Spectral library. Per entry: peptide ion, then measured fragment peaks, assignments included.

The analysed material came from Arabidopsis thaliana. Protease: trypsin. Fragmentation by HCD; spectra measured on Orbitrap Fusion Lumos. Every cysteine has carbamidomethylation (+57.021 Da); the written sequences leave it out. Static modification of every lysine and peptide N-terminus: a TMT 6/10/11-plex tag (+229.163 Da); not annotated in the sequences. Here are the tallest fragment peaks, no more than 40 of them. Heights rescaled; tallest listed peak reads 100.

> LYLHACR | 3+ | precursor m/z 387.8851
110.072: 41 (immonium H) | 136.076: 12 (immonium Y) |
175.119: 19 (y1) | 176.160: 5 |
178.308: 9 | 188.160: 5 |
209.104: 5 | 230.171: 90 (whole tag) |
248.181: 6 | 248.644: 5 |
272.127: 6 (y4++) | 273.213: 45 |
288.204: 7 | 289.208: 8 |
301.208: 100 | 315.260: 17 (a1) |
317.203: 17 | 318.124: 5 (y2-NH3) |
328.080: 6 | 329.239: 11 |
335.151: 6 (y2) | 343.255: 42 (b1) |
344.254: 7 | 345.198: 61 |
355.071: 7 | 358.230: 7 |
360.245: 93 | 370.229: 5 |
376.277: 13 | 406.188: 29 (y3) |
433.298: 19 | 478.324: 8 (a2) |
506.319: 36 (b2) | 543.247: 13 (y4) |
546.382: 8 | 617.419: 17 |
618.420: 31 | 619.415: 21 |
620.428: 15 | 621.426: 15
Estimated probability: 99%